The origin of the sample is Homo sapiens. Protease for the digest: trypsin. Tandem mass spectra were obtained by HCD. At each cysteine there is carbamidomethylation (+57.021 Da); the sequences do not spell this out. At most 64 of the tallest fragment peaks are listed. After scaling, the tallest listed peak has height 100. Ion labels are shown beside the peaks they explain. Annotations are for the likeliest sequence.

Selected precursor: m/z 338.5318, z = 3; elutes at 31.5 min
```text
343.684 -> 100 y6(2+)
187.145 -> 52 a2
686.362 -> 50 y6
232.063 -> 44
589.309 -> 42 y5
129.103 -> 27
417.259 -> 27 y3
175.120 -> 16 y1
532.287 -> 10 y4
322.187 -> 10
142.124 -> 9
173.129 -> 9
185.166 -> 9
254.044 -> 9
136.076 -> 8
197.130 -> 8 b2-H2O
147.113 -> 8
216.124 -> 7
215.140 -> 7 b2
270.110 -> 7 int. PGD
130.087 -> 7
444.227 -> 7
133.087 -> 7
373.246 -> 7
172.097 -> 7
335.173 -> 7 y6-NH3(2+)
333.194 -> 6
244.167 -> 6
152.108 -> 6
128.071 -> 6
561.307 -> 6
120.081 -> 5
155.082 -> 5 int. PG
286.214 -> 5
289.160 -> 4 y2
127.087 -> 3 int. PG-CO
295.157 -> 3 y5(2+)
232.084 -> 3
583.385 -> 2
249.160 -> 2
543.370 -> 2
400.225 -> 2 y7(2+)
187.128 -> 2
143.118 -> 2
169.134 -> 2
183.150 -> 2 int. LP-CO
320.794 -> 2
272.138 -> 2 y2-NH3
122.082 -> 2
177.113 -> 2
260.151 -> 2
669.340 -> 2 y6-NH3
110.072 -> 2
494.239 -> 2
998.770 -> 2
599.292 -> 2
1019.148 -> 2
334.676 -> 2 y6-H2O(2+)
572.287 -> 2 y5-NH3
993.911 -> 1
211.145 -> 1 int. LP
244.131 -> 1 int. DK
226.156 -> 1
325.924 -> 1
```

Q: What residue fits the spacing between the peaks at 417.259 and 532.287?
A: With a residue mass of 115.027, aspartate (D) matches the gap of 115.028.

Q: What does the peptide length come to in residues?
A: 9 amino acid residues.

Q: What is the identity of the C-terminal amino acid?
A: Arginine, written R.

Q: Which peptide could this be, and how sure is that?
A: LTLPGDKNR
Certainty: 99%
Competing matches: none in contention

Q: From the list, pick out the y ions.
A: y1, y2, y3, y4, y5, y6 and y7.

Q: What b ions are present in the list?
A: b2.

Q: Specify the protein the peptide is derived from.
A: Zinc finger C3H1 domain-containing protein (ZFC3H1, O60293), residues 308 to 316.